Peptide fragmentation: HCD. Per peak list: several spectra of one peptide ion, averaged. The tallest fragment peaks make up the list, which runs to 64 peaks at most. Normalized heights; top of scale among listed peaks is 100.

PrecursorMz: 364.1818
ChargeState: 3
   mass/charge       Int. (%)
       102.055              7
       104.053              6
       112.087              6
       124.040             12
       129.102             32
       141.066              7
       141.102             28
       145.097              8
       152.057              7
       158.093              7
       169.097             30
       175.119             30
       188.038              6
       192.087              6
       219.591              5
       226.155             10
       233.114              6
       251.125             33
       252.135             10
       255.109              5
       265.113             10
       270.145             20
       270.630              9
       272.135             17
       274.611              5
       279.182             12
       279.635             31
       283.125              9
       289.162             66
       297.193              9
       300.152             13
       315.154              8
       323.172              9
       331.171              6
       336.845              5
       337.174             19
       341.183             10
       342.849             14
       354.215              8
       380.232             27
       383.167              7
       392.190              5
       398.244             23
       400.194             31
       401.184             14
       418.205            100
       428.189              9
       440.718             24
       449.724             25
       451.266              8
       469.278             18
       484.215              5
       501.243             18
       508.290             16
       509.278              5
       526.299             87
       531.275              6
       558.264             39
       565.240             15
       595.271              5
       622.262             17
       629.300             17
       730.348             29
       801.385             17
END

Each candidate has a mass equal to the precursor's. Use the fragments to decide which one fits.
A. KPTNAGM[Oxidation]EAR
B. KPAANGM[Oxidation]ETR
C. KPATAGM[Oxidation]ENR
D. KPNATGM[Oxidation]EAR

Answer: C

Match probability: 0.99
Interpreted peaks: imm(E) 102.055, imm(M) 104.053, imm(R-NH3) 112.087, int(PA-CO) 141.102, y1-NH3 158.093, int(PA) 169.097, y1 175.119, b2 226.155, y4-CH4SO(2+) 251.125, int(PAT-H2O) 252.135, int(PAT) 270.145, y2-NH3 272.135, y4-NH3(2+) 274.611, b3-H2O 279.182, y4(2+) 283.125, y2 289.162, b3 297.193, b7(2+) 337.174, int(PATA) 341.183, parent-CH4SO(3+) 342.849, b4-H2O 380.232, b4 398.244, y3-H2O 400.194, y3 418.205, b5-H2O 451.266, b5 469.278, y4-CH4SO 501.243, b6-H2O 508.290, b6-NH3 509.278, b6 526.299, y5-CH4SO 558.264, y4 565.240, y5 622.262, y6-CH4SO 629.300, y7-CH4SO 730.348, y8-CH4SO 801.385